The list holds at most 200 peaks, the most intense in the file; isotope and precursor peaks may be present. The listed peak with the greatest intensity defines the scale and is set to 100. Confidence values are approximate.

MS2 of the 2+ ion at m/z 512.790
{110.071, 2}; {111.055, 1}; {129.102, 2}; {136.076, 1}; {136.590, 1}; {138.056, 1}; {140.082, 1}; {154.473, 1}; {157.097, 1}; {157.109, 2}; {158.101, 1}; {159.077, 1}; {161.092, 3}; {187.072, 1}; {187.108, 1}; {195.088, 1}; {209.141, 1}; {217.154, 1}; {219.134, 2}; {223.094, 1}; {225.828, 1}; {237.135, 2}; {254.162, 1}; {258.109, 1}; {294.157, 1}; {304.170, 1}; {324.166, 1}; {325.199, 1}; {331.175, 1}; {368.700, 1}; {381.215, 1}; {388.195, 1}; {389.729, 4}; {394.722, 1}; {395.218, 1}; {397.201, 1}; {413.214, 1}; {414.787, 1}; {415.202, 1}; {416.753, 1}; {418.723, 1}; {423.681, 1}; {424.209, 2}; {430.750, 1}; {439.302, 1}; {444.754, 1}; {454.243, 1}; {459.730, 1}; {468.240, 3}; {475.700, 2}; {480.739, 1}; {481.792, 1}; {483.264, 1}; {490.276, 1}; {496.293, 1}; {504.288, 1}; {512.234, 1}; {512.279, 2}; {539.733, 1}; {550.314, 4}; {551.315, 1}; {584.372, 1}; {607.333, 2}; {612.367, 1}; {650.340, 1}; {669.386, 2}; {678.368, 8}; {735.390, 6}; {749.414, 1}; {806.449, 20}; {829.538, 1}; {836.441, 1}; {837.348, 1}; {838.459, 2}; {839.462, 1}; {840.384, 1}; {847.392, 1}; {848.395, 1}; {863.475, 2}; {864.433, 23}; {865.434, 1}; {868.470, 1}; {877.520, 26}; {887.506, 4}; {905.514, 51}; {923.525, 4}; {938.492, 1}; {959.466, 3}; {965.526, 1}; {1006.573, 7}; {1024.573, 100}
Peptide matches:
1) RPMKVGHVT (confidence 0.99)
Modified residues: none | Formula: C44H77N15O11S | Share of listed intensity explained: 64% | Backbone bonds with an ion: 6 of 8 | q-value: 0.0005 | Taxon: Homo sapiens | Neutral mass: 1023.565 Da
Annotation:
  1024.573 precursor+
  905.514 b8+
  877.520 a8+
  806.449 b7+
  887.506 b8-H2O+
  219.134 y2+
  669.386 b6+
  237.135 b2-NH3+
  110.071 imm H
  868.470 y8+
  612.367 b5+
  294.157 internal VGH
  254.162 b2+
  584.372 a5+
  395.218 b7-NH3++
  413.214 y4+
  394.722 b7-H2O++

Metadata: Sample origin: Homo sapiens. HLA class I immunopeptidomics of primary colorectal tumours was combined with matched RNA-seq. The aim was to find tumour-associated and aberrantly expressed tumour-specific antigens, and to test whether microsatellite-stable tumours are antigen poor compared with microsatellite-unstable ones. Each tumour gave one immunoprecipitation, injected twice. Sample details: material: primary tumor tissue (large intestine); clinical group: mucinous adenocarcinoma; extract: HLA class I peptides (W6/32 immunoprecipitation). Measurement was carried out with no protease digestion. Instrument | Orbitrap Ascend.